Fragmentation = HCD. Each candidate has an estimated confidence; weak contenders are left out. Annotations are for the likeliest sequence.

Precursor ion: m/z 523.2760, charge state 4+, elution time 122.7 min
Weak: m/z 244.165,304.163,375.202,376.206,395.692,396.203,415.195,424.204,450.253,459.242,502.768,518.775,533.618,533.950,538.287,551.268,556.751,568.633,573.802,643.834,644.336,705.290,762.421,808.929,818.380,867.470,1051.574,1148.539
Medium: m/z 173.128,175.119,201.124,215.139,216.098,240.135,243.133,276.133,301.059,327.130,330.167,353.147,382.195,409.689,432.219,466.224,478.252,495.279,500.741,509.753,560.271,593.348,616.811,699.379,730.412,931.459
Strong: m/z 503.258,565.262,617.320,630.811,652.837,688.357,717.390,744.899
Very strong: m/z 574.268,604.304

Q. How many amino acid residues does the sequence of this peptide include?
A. Peptide length = 20 residues.

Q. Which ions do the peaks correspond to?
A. y1 at 175.12, y5 at 593.35, y6 at 730.41, y7 at 867.47, y8²⁺ at 502.77, y9²⁺ at 538.29, y10²⁺ at 573.80, y11²⁺ at 617.32, y12²⁺ at 652.84, y13²⁺ at 688.36, y13³⁺ at 459.24, y14²⁺ at 744.90, y15²⁺ at 808.93, y16³⁺ at 568.63, y12-H2O²⁺ at 643.83, b3-H2O at 240.14, p-H2O⁴⁺ at 518.78, internal SLE at 330.17, y12-H2O²⁺ isotope at 644.34

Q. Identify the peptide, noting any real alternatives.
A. GSLESQLAASAAHHHHLAPR - 0.99
Another precursor seems to contribute: C[Carbamidomethyl]QHAAHIISELILTAQER (4+), giving y2 at 304.16, y3 at 432.22, y4 at 503.26, y5 at 604.30, b6 at 705.29, y6 at 717.39, b8 at 931.46